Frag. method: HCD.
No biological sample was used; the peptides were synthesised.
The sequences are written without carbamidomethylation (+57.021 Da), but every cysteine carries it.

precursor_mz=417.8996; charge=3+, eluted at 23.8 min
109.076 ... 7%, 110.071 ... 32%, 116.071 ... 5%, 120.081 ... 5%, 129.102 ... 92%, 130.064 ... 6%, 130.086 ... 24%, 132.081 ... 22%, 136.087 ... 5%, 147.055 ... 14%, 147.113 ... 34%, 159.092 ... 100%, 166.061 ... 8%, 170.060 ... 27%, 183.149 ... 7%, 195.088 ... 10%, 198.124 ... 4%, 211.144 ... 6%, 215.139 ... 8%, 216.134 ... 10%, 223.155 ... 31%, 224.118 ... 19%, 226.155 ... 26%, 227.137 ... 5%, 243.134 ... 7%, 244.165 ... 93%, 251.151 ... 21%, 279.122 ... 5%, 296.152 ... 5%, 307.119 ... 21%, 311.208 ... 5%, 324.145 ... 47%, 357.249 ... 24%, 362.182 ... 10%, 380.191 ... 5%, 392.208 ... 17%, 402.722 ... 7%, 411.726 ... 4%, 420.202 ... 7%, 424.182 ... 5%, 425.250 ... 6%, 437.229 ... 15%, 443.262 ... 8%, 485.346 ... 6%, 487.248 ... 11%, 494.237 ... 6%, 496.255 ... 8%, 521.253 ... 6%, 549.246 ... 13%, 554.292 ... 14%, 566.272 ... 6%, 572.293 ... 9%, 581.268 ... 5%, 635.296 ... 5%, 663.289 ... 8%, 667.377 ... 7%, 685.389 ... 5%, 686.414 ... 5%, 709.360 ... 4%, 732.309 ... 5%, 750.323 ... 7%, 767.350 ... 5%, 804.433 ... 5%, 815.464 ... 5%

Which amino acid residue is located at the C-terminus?
Lysine, written K.

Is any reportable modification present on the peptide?
No, there is none to report.

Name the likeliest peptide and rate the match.
WHIENSKLPK
Confidence: 99%

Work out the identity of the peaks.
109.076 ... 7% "n/a", 110.071 ... 32% "imm H", 116.071 ... 5% "n/a", 120.081 ... 5% "n/a", 129.102 ... 92% "y1-H2O", 130.064 ... 6% "n/a", 130.086 ... 24% "y1-NH3", 132.081 ... 22% "n/a", 136.087 ... 5% "n/a", 147.055 ... 14% "n/a", 147.113 ... 34% "y1", 159.092 ... 100% "imm W", 166.061 ... 8% "n/a", 170.060 ... 27% "n/a", 183.149 ... 7% "internal LP-CO", 195.088 ... 10% "n/a", 198.124 ... 4% "internal SK-H2O", 211.144 ... 6% "internal LP", 215.139 ... 8% "internal IE-CO", 216.134 ... 10% "internal SK", 223.155 ... 31% "internal HI-CO", 224.118 ... 19% "n/a", 226.155 ... 26% "y2-H2O", 227.137 ... 5% "y2-NH3", 243.134 ... 7% "internal IE", 244.165 ... 93% "y2", 251.151 ... 21% "internal HI", 279.122 ... 5% "n/a", 296.152 ... 5% "a2", 307.119 ... 21% "n/a", 311.208 ... 5% "n/a", 324.145 ... 47% "b2", 357.249 ... 24% "y3", 362.182 ... 10% "internal HIE-H2O", 380.191 ... 5% "internal HIE", 392.208 ... 17% "n/a", 402.722 ... 7% "n/a", 411.726 ... 4% "n/a", 420.202 ... 7% "n/a", 424.182 ... 5% "n/a", 425.250 ... 6% "n/a", 437.229 ... 15% "b3", 443.262 ... 8% "internal NSKL", 485.346 ... 6% "y4", 487.248 ... 11% "n/a", 494.237 ... 6% "internal HIEN", 496.255 ... 8% "b8-NH3 2+", 521.253 ... 6% "n/a", 549.246 ... 13% "n/a", 554.292 ... 14% "n/a", 566.272 ... 6% "b4", 572.293 ... 9% "n/a", 581.268 ... 5% "n/a", 635.296 ... 5% "n/a", 663.289 ... 8% "b5-NH3", 667.377 ... 7% "n/a", 685.389 ... 5% "n/a", 686.414 ... 5% "y6", 709.360 ... 4% "n/a", 732.309 ... 5% "n/a", 750.323 ... 7% "b6-NH3", 767.350 ... 5% "b6", 804.433 ... 5% "n/a", 815.464 ... 5% "y7"

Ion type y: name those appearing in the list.
y1, y2, y3, y4, y6 and y7.

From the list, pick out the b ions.
b2, b3, b4 and b6.

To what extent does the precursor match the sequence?
Since the calculated m/z is 417.8997, the error works out to -0.1 ppm.